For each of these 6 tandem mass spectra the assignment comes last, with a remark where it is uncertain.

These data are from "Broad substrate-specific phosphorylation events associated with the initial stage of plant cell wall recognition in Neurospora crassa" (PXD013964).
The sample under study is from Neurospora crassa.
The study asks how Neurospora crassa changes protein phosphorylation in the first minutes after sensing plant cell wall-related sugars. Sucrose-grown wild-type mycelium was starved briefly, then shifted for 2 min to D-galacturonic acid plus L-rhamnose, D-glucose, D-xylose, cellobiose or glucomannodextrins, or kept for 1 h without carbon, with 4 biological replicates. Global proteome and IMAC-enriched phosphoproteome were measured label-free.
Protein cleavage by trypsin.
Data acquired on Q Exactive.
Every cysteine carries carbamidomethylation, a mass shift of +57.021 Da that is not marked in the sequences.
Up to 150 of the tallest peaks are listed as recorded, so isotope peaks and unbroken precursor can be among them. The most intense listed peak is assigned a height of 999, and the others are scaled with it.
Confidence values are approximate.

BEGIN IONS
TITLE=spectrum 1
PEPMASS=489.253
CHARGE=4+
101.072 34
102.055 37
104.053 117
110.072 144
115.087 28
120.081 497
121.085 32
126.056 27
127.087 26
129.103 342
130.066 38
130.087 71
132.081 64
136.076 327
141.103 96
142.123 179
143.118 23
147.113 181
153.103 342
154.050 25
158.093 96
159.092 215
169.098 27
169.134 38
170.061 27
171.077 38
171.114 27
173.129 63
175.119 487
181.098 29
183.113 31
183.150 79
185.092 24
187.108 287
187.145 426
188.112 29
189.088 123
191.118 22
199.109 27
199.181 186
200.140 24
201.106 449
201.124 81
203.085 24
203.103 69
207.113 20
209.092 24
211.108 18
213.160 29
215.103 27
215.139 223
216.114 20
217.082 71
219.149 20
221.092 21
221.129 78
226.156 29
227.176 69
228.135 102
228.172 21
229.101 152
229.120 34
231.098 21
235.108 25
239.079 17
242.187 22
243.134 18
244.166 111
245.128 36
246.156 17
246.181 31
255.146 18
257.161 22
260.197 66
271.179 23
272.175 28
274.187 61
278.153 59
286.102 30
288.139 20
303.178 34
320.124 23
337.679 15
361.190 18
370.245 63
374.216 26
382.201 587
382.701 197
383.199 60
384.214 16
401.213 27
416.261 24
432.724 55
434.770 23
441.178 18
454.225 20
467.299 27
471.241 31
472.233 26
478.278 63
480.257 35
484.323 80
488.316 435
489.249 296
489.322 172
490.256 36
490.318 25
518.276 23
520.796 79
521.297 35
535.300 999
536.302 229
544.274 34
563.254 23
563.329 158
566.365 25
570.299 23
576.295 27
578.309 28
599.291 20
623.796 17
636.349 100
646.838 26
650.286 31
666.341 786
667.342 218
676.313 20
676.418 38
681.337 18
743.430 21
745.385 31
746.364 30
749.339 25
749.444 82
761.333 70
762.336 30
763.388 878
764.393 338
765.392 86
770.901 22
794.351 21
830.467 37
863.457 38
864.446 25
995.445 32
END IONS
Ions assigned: y1 +R (175.12) | y2 +V (274.19) | y4 +PI (484.32) | y7++ +RVE (434.77) | y9++ +GD (520.80) | y10++ +D (578.31) | y11++ +H (646.84) | y13++ +TF (770.90) | y1-NH3 (158.09) | y2-NH3 (257.16) | y3-NH3 (370.25) | y4-NH3 (467.30) | a2 (272.18) | imm(E) (102.06) | imm(H) (110.07) | imm(F) (120.08) | imm(W) (159.09) | imm(F) isotope (121.09) | y9++ isotope (521.30)
Proposed sequence: LWNTFHDGDRVEPIVR
Posterior probability: 80%
Other possibilities: none in contention

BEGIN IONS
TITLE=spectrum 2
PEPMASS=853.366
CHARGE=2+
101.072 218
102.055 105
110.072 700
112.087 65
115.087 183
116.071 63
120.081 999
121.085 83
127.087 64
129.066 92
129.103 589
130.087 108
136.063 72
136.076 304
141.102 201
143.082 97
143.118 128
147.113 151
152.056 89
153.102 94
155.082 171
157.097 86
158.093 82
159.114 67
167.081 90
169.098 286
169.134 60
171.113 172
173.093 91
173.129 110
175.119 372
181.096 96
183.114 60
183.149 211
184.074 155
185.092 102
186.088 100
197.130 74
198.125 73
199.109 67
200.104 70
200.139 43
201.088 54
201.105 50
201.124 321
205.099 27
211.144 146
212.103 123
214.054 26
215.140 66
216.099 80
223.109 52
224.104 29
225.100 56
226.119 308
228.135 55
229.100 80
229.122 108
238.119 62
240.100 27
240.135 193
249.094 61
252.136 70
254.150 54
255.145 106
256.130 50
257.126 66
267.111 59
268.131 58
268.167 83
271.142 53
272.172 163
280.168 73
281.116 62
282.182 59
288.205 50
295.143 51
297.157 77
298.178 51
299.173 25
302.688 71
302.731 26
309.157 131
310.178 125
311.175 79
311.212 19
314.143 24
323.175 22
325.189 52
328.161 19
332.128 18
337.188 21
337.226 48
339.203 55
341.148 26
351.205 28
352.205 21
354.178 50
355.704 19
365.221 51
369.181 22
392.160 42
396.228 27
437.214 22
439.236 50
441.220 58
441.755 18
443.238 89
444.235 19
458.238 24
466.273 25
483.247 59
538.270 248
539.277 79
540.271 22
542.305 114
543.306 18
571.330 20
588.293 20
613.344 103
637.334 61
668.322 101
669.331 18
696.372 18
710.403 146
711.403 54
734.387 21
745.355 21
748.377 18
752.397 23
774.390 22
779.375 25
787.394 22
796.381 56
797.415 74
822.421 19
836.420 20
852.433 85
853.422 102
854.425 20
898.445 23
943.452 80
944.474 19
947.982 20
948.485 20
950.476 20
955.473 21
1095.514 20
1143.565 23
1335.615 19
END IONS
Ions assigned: no assignments
Proposed sequence: unassigned

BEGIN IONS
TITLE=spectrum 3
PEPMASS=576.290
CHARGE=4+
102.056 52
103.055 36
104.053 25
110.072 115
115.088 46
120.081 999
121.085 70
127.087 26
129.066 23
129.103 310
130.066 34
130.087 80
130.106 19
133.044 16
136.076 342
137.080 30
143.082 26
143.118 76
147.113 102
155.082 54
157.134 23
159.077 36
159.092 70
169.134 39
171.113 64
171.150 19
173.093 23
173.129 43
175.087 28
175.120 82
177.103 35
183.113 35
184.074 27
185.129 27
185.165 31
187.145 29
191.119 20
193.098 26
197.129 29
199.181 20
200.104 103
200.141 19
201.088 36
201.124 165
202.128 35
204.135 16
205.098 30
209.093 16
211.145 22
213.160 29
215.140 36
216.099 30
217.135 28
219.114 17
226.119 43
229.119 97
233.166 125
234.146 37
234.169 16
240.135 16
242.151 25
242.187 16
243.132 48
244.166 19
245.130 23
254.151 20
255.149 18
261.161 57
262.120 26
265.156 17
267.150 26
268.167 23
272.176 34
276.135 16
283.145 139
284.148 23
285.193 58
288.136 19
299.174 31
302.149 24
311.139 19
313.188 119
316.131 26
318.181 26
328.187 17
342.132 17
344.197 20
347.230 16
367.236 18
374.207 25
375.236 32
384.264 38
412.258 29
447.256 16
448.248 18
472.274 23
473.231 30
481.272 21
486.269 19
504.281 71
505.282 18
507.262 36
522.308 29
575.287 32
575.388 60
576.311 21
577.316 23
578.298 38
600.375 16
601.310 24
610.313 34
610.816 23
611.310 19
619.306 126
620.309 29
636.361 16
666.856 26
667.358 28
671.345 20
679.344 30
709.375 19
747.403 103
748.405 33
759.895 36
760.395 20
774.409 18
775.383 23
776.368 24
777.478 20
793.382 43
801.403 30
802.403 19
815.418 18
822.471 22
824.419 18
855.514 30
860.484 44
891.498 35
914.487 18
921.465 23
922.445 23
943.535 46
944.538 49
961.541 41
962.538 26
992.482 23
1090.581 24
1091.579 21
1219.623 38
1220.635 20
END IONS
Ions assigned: no assignments
Proposed sequence: no reliable match

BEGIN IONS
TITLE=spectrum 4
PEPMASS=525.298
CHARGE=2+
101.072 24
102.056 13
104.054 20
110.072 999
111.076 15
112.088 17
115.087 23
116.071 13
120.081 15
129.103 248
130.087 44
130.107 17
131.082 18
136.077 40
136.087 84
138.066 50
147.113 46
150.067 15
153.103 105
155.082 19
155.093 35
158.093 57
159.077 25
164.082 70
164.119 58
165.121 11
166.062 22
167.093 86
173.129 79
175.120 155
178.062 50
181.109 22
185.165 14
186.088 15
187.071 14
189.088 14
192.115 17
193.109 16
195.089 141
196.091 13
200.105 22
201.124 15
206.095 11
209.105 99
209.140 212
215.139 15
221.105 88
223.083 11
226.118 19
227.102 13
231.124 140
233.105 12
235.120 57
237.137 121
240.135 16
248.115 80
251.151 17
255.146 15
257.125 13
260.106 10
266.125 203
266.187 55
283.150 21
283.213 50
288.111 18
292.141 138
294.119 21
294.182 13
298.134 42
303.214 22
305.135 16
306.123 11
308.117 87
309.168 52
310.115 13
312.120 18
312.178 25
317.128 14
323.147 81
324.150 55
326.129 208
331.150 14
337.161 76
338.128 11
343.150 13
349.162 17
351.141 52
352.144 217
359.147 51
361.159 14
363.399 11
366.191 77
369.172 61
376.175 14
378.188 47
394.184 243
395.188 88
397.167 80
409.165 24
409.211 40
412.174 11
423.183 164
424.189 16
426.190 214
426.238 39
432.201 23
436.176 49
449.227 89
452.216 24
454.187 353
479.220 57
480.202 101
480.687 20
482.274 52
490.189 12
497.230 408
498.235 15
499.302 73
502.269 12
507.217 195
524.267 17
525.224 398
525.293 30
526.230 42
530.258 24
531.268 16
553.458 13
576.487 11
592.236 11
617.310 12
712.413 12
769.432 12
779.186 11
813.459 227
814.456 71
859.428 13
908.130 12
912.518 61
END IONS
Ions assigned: y1 +R (175.12) | y5 (499.30) | y7 +NV (712.41) | y8 +T (813.46) | y9 +V (912.52) | b2 +HV (237.14) | y1-NH3 (158.09) | y5-NH3 (482.27) | a2 (209.14) | internal-PGA (226.12) | imm(H) (110.07) | imm(R-NH3) (112.09) | imm(H) isotope (111.08) | y8 isotope (814.46)
Proposed sequence: HVTNVPGAVR
Posterior probability: 50%
Other possibilities: none in contention

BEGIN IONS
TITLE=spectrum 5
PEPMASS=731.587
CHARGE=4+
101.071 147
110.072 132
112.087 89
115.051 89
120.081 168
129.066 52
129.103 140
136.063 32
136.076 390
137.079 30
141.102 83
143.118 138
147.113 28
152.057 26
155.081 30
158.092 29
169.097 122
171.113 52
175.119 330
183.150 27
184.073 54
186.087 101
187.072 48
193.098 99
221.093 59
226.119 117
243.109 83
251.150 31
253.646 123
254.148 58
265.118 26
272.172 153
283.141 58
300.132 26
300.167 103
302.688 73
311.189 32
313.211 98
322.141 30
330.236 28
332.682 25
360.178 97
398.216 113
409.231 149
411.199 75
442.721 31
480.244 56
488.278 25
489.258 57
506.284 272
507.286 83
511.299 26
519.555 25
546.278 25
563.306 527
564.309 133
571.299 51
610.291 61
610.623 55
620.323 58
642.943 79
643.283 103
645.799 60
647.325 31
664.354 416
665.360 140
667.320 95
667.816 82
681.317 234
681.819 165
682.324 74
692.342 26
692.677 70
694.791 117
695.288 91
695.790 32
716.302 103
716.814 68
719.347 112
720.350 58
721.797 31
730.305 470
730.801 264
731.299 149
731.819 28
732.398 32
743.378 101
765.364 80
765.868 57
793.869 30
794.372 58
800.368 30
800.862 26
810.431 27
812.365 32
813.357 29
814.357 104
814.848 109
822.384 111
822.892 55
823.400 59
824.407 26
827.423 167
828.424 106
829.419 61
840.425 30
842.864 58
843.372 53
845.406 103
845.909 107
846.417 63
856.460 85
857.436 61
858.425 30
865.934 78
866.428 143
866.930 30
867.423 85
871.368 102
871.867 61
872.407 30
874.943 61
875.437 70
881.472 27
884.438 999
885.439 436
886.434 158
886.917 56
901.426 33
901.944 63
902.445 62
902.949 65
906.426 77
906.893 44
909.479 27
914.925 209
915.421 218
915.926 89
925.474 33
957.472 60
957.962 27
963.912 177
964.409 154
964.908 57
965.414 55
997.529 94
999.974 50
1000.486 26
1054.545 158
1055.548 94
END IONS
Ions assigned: no assignments
Proposed sequence: unassigned

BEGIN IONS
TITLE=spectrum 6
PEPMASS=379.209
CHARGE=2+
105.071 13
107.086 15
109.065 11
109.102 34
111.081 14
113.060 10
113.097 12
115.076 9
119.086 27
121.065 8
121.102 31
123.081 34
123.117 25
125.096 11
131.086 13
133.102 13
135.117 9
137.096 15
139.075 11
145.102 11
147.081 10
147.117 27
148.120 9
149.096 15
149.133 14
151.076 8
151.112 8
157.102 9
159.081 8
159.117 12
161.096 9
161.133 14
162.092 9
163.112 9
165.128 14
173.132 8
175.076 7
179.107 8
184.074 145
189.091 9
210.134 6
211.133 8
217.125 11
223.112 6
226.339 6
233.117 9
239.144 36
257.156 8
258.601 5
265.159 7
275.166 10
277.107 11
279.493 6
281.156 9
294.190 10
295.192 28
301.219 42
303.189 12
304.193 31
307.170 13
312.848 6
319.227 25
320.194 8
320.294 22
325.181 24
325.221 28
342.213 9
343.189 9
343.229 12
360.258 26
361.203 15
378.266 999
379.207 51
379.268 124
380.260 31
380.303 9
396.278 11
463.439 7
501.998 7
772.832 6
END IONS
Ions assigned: no assignments
Proposed sequence: no reliable match